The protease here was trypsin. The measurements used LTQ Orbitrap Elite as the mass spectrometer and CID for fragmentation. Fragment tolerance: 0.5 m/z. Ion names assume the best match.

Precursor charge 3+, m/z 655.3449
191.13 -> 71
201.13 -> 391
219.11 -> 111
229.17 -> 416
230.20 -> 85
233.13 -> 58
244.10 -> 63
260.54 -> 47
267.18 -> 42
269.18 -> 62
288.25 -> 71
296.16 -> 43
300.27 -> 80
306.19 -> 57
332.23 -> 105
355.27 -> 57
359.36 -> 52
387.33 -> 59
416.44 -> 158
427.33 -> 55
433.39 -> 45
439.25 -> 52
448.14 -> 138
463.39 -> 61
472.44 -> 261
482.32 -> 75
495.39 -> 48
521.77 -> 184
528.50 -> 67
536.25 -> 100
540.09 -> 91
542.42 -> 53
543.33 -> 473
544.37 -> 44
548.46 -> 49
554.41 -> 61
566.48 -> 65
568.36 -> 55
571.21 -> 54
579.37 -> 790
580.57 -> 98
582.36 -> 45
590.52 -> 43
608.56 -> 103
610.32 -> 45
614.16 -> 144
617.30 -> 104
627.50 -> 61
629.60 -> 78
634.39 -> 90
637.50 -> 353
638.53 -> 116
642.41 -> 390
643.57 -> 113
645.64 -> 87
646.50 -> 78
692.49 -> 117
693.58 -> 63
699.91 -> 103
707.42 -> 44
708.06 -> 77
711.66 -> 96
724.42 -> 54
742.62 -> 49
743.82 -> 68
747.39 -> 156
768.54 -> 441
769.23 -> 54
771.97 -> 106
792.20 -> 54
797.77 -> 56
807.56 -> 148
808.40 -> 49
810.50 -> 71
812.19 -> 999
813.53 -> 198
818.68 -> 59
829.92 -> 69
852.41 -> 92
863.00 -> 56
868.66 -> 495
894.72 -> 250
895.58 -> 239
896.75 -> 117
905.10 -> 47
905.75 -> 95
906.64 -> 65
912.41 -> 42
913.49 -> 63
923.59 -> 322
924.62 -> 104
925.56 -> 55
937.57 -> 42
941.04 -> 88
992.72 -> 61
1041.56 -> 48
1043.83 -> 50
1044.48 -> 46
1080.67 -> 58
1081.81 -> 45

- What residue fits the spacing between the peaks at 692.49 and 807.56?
  The separation is 115.07, consistent with aspartate (D) at residue mass 115.03.

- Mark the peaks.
  288.25: y2
416.44: y3
692.49: y5
807.56: y6
894.72: y7
448.14: y7 2+
1041.56: y8
521.77: y8 2+
642.41: y10 2+
699.91: y11 2+
768.54: y12 2+
812.19: y13 2+
868.66: y14 2+
617.30: y15 3+
229.17: b2
566.48: b5
810.50: b7
923.59: b8
201.13: a2
579.37: y4 or b10 2+
808.40: y6 isotope
924.62: b8 isotope

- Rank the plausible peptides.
  DLISHDELFSDIYKIR [very strong, 99%]

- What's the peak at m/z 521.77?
  The signal at m/z 521.77 corresponds to y8 2+, namely the last 8 residues (FSDIYKIR), charge 2+.

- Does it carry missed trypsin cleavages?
  1, after K14.

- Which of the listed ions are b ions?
  b2, b5, b7 and b8.